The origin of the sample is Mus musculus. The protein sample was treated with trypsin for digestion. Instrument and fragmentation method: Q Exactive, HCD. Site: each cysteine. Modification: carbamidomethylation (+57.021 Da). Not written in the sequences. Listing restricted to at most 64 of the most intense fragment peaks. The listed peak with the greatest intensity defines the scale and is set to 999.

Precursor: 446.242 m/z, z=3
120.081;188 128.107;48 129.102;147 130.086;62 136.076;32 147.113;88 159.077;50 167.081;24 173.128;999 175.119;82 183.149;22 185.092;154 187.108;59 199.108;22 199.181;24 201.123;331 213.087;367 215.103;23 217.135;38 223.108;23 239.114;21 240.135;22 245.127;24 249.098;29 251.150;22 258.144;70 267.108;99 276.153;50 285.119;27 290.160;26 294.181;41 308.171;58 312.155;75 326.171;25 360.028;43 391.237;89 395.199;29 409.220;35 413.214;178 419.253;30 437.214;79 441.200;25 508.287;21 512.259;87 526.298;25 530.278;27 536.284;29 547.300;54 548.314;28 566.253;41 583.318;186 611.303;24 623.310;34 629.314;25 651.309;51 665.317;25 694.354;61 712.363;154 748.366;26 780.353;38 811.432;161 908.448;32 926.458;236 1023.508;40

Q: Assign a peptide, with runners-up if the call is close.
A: {"SLLPDVEGLHEK": "99%"}

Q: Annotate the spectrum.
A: 147.113 -> y1, 276.153 -> y2, 413.214 -> y3, 526.298 -> y4, 583.318 -> y5, 712.363 -> y6, 926.458 -> y8, 1023.508 -> y9, 512.259 -> y9++, 201.123 -> b2, 129.102 -> y1-H2O, 130.086 -> y1-NH3, 258.144 -> y2-H2O, 395.199 -> y3-H2O, 508.287 -> y4-H2O, 694.354 -> y6-H2O, 908.448 -> y8-H2O, 173.128 -> a2, 185.092 -> int PD-CO, 187.108 -> int DV-CO, 213.087 -> int PD, 215.103 -> int DV, 239.114 -> int HE-CO, 249.098 -> int HE-H2O, 251.150 -> int LH, 267.108 -> int HE, 308.171 -> int GLH, 312.155 -> int PDV, 326.171 -> int LPD, 437.214 -> int EGLH, 441.200 -> int PDVE, 611.303 -> int PDVEGL